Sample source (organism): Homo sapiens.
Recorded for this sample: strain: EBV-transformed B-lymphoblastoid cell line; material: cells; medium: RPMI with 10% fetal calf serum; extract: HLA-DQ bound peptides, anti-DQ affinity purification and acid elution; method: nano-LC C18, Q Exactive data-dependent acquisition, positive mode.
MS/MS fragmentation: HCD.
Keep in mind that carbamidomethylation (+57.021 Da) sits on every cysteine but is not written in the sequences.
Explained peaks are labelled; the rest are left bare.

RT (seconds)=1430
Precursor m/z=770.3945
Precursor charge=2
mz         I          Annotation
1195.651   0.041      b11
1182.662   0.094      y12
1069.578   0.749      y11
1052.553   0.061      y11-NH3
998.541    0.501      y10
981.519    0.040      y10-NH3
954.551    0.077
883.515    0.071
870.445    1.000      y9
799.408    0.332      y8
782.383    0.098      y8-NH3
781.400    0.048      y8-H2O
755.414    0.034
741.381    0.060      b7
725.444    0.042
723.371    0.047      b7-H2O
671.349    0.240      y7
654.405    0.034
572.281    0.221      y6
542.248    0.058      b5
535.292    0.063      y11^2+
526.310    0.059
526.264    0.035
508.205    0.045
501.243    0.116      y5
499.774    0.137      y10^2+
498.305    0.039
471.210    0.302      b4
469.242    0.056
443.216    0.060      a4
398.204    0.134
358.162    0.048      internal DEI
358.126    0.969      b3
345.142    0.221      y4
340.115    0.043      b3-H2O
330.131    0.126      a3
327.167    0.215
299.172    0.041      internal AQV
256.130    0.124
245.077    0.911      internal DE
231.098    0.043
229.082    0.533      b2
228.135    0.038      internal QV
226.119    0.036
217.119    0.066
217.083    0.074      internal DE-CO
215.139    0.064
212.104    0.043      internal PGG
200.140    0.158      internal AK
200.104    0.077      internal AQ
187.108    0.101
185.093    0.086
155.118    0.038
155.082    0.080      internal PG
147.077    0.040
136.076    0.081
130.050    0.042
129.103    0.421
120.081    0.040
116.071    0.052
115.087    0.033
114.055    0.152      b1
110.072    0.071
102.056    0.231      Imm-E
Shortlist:
#1 (ac)-ADEIAKAQVARPGGD, probability 0.99
PTMs: acetylation on the N-terminus; Calculated mass: 1538.7689 Da; Precursor mass error: +3.6 ppm; Cleavages seen: 11 of 14; Protein: Adenosine 5'-monophosphoramidase HINT1 (HINT1, P49773); Taxon: Homo sapiens; Observed mass: 1538.774 Da